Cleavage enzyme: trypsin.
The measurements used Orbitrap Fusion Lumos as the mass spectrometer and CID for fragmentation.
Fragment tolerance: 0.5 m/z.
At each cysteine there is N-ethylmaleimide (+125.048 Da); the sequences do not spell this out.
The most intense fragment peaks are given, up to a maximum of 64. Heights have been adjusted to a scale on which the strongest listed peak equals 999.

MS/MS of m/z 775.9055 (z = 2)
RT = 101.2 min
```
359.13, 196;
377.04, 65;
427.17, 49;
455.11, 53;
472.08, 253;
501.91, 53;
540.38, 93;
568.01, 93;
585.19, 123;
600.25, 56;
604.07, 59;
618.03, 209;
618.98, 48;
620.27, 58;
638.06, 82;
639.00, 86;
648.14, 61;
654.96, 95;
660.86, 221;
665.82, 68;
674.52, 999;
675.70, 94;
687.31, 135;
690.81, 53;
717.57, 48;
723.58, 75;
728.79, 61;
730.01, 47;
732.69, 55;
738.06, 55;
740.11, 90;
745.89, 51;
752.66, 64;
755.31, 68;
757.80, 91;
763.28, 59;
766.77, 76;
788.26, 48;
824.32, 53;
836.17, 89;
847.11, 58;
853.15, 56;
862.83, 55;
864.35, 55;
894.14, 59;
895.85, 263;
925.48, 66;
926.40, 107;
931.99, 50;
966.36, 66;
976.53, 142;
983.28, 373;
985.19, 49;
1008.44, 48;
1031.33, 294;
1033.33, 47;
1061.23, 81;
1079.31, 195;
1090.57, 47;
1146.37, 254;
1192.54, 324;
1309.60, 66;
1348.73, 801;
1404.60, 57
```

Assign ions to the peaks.
359.13 -> y3, 377.04 -> a4, 472.08 -> y4, 568.01 -> b5, 585.19 -> y5, 674.52 -> b11²⁺, 690.81 -> y11²⁺, 766.77 -> p-H2O²⁺, 853.15 -> b7, 926.40 -> y7, 983.28 -> y8, 1061.23 -> b9-H2O, 1079.31 -> b9, 1146.37 -> y9, 1192.54 -> b10, 1309.60 -> y10, 1348.73 -> b11

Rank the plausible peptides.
{"IGAYYGCLLLRPS": "high"}

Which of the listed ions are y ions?
y3, y4, y5, y7, y8, y9, y10 and y11.

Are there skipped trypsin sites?
None present.

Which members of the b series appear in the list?
b5, b7, b9, b10 and b11.

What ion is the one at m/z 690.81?
What appears at m/z 690.81 is y11²⁺, namely the last 11 residues (AYYGCLLLRPS), charge 2+.